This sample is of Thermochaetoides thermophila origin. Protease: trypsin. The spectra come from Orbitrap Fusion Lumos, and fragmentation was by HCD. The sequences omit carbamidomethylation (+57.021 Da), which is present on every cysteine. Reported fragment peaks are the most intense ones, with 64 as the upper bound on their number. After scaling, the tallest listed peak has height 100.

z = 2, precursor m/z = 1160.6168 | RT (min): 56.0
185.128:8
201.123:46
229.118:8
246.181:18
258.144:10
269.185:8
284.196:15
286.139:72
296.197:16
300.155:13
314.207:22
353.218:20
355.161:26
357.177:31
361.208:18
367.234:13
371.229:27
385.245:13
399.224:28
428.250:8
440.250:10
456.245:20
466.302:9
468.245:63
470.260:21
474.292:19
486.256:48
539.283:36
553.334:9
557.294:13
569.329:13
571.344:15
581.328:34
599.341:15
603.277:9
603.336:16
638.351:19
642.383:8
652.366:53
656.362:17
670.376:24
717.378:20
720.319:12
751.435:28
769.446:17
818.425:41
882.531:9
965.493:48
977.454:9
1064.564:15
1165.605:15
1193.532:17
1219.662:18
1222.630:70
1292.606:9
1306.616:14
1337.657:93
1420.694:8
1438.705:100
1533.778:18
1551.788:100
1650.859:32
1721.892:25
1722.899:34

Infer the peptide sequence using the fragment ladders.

The neutral mass calculated from the precursor m/z 1160.6168 and charge 2+ is 2319.219 Da.

y-ion series, C-terminus onward, starting at 19.018 (water plus a proton):
y2 246.181: +227.163 = a mass that would fit K + V
y3 361.208: +115.027 = D
y4 474.292: +113.084 = L/I
y5 603.336: +129.044 = E
y6 717.378: +114.042 = N
y7 818.425: +101.047 = T
y8 965.493: +147.068 = F
y9 1064.564: +99.071 = V
y10 1165.605: +101.041 = T
y11 1222.630: +57.025 = G
y12 1337.657: +115.027 = perhaps D
y13 1438.705: +101.048 = T
y14 1551.788: +113.083 = L/I
y15 1650.859: +99.071 = V
y16 1721.892: +71.033 = A
Last y ion to MH+: 598.33 = an unassigned stretch

b ladder, read from the N-terminal end, beginning with a proton (1.007):
b2 201.123: +200.116 = a mass that would fit L/I + S, or T + V
b3 314.207: +113.084 = L/I
b4 371.229: +57.022 = G
b5 486.256: +115.027 = D
b6 599.341: +113.085 = L/I
b7 670.376: +71.035 = A
b8 769.446: +99.070 = V
b9 882.531: +113.085 = L/I

These steps get as far as {200.116}LGDLAVLT{115.027}GTVFTNELD{227.163}, leaving the gaps open. L is written for L/I.

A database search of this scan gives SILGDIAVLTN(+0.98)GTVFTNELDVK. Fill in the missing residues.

200.116: SI, 200.116 by calculation
115.027: N(+0.98), 115.027 by calculation
227.163: VK, 227.163 by calculation
The whole peptide comes to 2319.221 Da, against 2319.219 measured.

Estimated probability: 0.99
Peak assignments: 185.128 -> int(IA) | 201.123 -> b2 | 229.118 -> int(DI) | 246.181 -> y2 | 258.144 -> int(GTV) | 284.196 -> int(ILG) | 286.139 -> int(LGD) | 296.197 -> b3-H2O | 300.155 -> int(DIA) | 314.207 -> b3 | 353.218 -> b4-H2O | 357.177 -> int(NEL) | 361.208 -> y3 | 371.229 -> b4 | 385.245 -> int(AVLT) | 399.224 -> int(ILGD) | 468.245 -> b5-H2O | 474.292 -> y4 | 486.256 -> b5 | 571.344 -> a6 | 581.328 -> b6-H2O | 599.341 -> b6 | 603.336 -> y5 | 642.383 -> a7 | 652.366 -> b7-H2O | 670.376 -> b7 | 717.378 -> y6 | 751.435 -> b8-H2O | 769.446 -> b8 | 818.425 -> y7 | 882.531 -> b9 | 965.493 -> y8 | 1064.564 -> y9 | 1165.605 -> y10 | 1222.630 -> y11 | 1337.657 -> y12 | 1420.694 -> y13-H2O | 1438.705 -> y13 | 1533.778 -> y14-H2O | 1551.788 -> y14 | 1650.859 -> y15 | 1721.892 -> y16 | 1722.899 -> y16 isotope